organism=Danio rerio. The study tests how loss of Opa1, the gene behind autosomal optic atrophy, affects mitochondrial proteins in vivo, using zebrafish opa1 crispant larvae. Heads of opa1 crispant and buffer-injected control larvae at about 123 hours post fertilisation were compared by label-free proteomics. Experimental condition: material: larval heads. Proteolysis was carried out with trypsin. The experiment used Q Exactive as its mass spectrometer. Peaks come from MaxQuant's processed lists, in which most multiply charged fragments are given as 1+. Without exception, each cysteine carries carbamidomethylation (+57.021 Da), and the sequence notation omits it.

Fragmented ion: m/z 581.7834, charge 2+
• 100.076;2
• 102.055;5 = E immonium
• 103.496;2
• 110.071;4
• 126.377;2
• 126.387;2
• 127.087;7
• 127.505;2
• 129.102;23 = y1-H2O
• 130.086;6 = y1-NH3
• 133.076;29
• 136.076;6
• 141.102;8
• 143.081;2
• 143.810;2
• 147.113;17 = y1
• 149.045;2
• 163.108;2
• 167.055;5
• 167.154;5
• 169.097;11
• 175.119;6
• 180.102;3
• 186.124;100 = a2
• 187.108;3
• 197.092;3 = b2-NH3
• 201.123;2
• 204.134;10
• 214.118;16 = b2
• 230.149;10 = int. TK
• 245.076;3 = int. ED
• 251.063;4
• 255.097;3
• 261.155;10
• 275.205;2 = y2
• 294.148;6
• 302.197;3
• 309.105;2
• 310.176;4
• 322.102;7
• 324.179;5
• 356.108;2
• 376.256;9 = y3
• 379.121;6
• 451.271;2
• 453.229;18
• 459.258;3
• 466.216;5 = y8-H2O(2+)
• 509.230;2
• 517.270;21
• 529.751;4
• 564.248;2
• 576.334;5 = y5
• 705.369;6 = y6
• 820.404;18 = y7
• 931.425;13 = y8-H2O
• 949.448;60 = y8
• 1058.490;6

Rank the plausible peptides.
NVEDEAETKK, near certain, 99%

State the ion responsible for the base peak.
m/z 186.124 is due to a2, that is, the first 2 residues (NV), charge 1+, minus CO.

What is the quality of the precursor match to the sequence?
The calculated m/z equals 581.7829; accordingly, the error equals +0.8 ppm.

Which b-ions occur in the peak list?
b2.